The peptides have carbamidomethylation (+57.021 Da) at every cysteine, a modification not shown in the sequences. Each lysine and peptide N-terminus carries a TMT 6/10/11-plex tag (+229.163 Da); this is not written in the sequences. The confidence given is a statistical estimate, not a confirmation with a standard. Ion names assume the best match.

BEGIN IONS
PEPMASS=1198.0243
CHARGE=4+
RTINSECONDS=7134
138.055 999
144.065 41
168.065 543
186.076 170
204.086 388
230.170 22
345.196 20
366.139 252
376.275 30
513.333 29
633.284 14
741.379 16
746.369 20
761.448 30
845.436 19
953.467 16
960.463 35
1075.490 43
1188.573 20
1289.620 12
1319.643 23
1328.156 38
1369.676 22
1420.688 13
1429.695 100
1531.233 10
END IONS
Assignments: 376.275 -> y1, 513.333 -> y2, 761.448 -> y4, 345.196 -> b1, 633.284 -> b3, 746.369 -> b4, 845.436 -> b5, 960.463 -> b6, 1075.490 -> b7, 1188.573 -> b8, 1289.620 -> b9, 138.055 -> HexNAc fragment, 144.065 -> HexNAc fragment, 168.065 -> HexNAc-2H2O, 186.076 -> HexNAc-H2O, 204.086 -> HexNAc, 366.139 -> HexHexNAc, 953.467 -> Y1³⁺, 1328.156 -> Y0²⁺, 1429.695 -> Y1²⁺, 1531.233 -> Y2²⁺, 230.170 -> whole tag
Candidate: DQCIVDDITYNVNDTFHK, glycosylated (about 2134 Da of glycan, composition uncertain)
ID confidence: fairly high
Measured neutral mass: 4788.068 Da

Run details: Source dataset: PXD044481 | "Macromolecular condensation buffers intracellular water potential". Origin (species): Mus musculus. Primary mouse lung fibroblasts were adapted for two weeks to different temperatures and medium osmolarities to study proteome and phosphoproteome adaptation to changes in water potential. Ten samples (five conditions in duplicate) were TMT-labelled, pooled and fractionated. Sample details: material: primary lung fibroblasts; tmt channels: control, hypoosmotic, hyperosmotic, low temperature, high temperature (duplicates) mixed in one run. Proteins were cut into peptides with trypsin. Measured on Q Exactive (HCD).